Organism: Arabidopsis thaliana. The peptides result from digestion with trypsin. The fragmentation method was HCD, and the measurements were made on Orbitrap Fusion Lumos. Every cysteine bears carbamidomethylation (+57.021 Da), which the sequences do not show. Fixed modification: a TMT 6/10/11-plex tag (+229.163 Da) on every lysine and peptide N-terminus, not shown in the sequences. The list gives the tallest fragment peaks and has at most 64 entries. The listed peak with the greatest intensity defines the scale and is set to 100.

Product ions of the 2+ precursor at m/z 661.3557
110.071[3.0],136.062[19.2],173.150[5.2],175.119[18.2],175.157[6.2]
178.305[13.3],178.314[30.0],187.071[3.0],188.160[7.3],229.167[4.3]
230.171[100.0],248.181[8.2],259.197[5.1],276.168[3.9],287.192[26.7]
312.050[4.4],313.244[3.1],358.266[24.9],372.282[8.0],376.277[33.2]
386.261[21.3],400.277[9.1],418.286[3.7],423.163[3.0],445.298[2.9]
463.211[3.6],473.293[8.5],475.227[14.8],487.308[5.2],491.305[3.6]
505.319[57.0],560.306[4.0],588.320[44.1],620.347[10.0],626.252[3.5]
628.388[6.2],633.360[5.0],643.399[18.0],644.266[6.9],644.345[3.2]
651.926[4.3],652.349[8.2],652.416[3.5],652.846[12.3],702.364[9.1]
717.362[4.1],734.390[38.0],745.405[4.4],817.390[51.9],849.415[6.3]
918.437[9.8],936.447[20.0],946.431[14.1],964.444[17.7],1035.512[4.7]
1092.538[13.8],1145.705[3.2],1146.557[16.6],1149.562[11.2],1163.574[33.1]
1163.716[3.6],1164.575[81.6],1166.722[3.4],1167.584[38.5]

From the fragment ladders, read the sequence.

Precursor (2+) at m/z 661.3557: neutral mass 1320.697 Da.

The y series goes from the C-terminus, and its starting value is water plus a proton (19.018):
y1 376.277: +357.259 = K(+229.16)
y2 505.319: +129.042 = E
y3 620.347: +115.028 = D
y4 734.390: +114.043 = N
y5 849.415: +115.025 = D
y6 936.447: +87.032 = S
y7 1035.512: +99.065 = V
From the last y ion up to MH+: 286.19 = G with the terminal +229.16

b ions, from the N-terminus, starting at a proton (1.007):
b1 287.192: +286.185 = G with the terminal +229.16
b2 386.261: +99.069 = V
b3 473.293: +87.032 = S
b4 588.320: +115.027 = D
b5 702.364: +114.044 = N
b6 817.390: +115.026 = D
b7 946.431: +129.041 = E
Remaining mass between the last b ion and MH+ - H2O: 357.26 = K(+229.16)

Peptide match GVSDNDEK; calc. mass 1320.693 Da.

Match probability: 0.99
Assigned peaks: 230.171 intact tag, 259.197 a1, 287.192 b1, 358.266 a2, 376.277 y1, 386.261 b2, 445.298 a3, 473.293 b3, 487.308 y2-H2O, 505.319 y2, 588.320 b4, 620.347 y3, 652.349 precursor-H2O^2, 652.846 precursor-NH3^2, 702.364 b5, 717.362 y4-NH3, 734.390 y4, 817.390 b6, 849.415 y5, 918.437 y6-H2O, 936.447 y6, 946.431 b7, 1035.512 y7